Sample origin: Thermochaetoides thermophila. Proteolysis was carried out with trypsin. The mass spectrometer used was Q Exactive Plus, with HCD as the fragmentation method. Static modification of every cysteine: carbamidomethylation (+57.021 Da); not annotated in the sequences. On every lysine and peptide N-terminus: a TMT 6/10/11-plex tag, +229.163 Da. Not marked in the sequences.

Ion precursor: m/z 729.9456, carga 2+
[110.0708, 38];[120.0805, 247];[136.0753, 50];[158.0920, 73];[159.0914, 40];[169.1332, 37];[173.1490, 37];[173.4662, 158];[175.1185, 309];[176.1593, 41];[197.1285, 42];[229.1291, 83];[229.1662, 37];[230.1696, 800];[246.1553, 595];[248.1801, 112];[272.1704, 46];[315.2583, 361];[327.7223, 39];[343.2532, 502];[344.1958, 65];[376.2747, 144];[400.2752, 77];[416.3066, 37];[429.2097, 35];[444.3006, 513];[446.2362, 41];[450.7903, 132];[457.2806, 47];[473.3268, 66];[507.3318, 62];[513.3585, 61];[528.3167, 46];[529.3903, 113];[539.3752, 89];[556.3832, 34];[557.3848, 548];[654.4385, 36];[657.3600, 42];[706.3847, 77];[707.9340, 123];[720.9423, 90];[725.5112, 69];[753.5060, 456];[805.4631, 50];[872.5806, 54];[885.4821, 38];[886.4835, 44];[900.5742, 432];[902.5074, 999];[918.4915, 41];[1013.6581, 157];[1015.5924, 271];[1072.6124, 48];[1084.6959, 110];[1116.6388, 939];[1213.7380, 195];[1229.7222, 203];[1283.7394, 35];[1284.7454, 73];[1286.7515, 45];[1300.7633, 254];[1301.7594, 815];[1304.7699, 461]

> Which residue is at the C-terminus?
Arginine, symbol R.

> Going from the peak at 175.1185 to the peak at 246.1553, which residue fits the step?
A gap of 71.0368 fits alanine (A), residue mass 71.0371.

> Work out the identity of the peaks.
imm. F at 120.0805, y1-NH3 at 158.0920, internal PV-CO at 169.1332, y1 at 175.1185, internal PV at 197.1285, y2-NH3 at 229.1291, tag ion at 230.1696, y2 at 246.1553, a1 at 315.2583, b1 at 343.2532, internal PVF at 344.1958, a2 at 416.3066, y4-NH3 at 429.2097, b2 at 444.3006, y4 at 446.2362, internal LPVF at 457.2806, internal PVFLA at 528.3167, a3 at 529.3903, b3-H2O at 539.3752, b3 at 557.3848, b4 at 654.4385, internal PVFLAE at 657.3600, y6 at 706.3847, precursor-H2O²⁺ at 720.9423, a5 at 725.5112, b5 at 753.5060, y7 at 805.4631, a6 at 872.5806, y8-NH3 at 885.4821, b6 at 900.5742, y8 at 902.5074, b7 at 1013.6581, y9 at 1015.5924, b8 at 1084.6959, y10 at 1116.6388, b9 at 1213.7380

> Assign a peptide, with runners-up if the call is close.
ITLPVFLAEAR, probability 99%